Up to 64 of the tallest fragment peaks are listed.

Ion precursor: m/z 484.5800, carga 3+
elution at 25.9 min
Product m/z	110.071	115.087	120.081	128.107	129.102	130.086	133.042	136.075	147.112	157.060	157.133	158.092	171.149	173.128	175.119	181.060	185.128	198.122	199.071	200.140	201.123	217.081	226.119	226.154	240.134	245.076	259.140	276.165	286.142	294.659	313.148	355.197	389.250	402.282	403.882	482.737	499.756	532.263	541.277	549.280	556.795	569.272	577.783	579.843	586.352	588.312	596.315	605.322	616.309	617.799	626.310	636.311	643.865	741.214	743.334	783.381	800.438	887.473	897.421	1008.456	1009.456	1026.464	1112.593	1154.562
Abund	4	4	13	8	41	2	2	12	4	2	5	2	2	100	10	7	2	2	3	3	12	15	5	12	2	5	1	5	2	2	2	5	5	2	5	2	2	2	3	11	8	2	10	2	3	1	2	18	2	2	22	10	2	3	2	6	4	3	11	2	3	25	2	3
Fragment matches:
y_1	175.119
y_2	276.165
y_3	389.250
y_4	549.280
y_5	636.311
y_6	783.381
y_7	897.421
y_8	1026.464
y_9	1154.562
y_9++	577.783
y_10++	626.310
b_2	201.123
y_1-NH3	158.092
y_2-NH3	259.140
y_8-H2O	1008.456
y_9-NH3++	569.272
y_10-NH3++	617.799
a_2	173.128
PK internal	226.154
PKE internal	355.197
PKENF internal	616.309
F immonium	120.081
C(cam) immonium	133.042
y_8-H2O isotope	1009.456
Ranking: {"SIPKENFSC(cam)LTR": "near certain"}
Modified residues: carbamidomethylation on C9 | Elemental formula: C62H102N18O20S | Calculated monoisotopic mass: 1450.7238 Da | Error: -3.9 ppm | Explained intensity: 58% | Backbone bonds with an ion: 10 of 11 | Observed mass: 1450.718 Da

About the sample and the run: Biological source: Homo sapiens. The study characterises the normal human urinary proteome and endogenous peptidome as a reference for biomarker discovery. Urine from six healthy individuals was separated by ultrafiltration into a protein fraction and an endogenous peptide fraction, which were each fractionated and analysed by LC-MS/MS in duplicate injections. Recorded for this sample: material: urine; clinical group: healthy; extract: protein fraction (ultrafiltration retentate, digested); fraction: fraction 6; method: LC-MS/MS, Q Exactive. Fragmented by HCD.